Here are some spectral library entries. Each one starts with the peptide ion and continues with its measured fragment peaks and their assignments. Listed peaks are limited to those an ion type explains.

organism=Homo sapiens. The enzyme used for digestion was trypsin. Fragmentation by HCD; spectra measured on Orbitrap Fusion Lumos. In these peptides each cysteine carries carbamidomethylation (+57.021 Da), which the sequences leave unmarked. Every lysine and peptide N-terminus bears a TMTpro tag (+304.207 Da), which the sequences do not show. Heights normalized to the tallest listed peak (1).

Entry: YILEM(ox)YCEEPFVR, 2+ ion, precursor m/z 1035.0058
• 175.119,"0.083" (y1)
• 305.214,"0.044" (cleaved tag)
• 440.283,"0.088" (a1)
• 468.278,"0.219" (b1)
• 501.282,"0.044" (y4-NH3)
• 518.308,"0.267" (y4)
• 581.362,"0.164" (b2)
• 647.351,"0.076" (y5)
• 694.445,"0.073" (b3)
• 795.494,"0.040" (a4)
• 823.488,"0.111" (b4)
• 906.526,"0.044" (b5-CH4SO)
• 1003.006,"1.000" (parent-CH4SO++)
• 1099.487,"0.058" (y8)
• 1182.523,"0.111" (y9-CH4SO)
• 1311.566,"0.077" (y10-CH4SO)
• 1358.661,"0.032" (b8-CH4SO)
• 1424.650,"0.142" (y11-CH4SO)
• 1487.702,"0.071" (b9-CH4SO)
• 1537.734,"0.139" (y12-CH4SO)
• 1551.704,"0.033" (b9)
Chance of being right: 99%

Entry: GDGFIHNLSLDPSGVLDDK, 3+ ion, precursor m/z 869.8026
• 110.071,"0.476" (H immonium)
• 120.081,"0.105" (F immonium)
• 252.109,"0.171" (internal HN)
• 305.214,"0.115" (cleaved tag)
• 451.320,"0.528" (y1)
• 466.251,"0.595" (b6++)
• 477.263,"0.169" (b2)
• 523.273,"1.000" (b7++)
• 566.347,"0.397" (y2)
• 567.820,"0.115" (y8++)
• 579.815,"0.442" (b8++)
• 614.325,"0.392" (b9-H2O++)
• 623.331,"0.216" (b9++)
• 653.358,"0.144" (a4)
• 681.353,"0.432" (b4)
• 728.873,"0.085" (b11-NH3++)
• 729.374,"0.130" (b11-NH3++ M+1)
• 737.386,"0.464" (b11++)
• 766.441,"0.136" (a5)
• 794.440,"0.912" (b5)
• 893.524,"0.093" (y5)
• 931.494,"0.176" (b6)
• 950.547,"0.191" (y6)
• 1037.576,"0.152" (y7)
• 1045.535,"0.089" (b7)
• 1116.619,"0.092" (y8-H2O)
• 1134.629,"0.837" (y8)
• 1249.655,"0.171" (y9)
• 1449.769,"0.113" (y11)
• 1473.760,"0.107" (b11)
• 1474.762,"0.174" (b11 M+1)
Chance of being right: 99%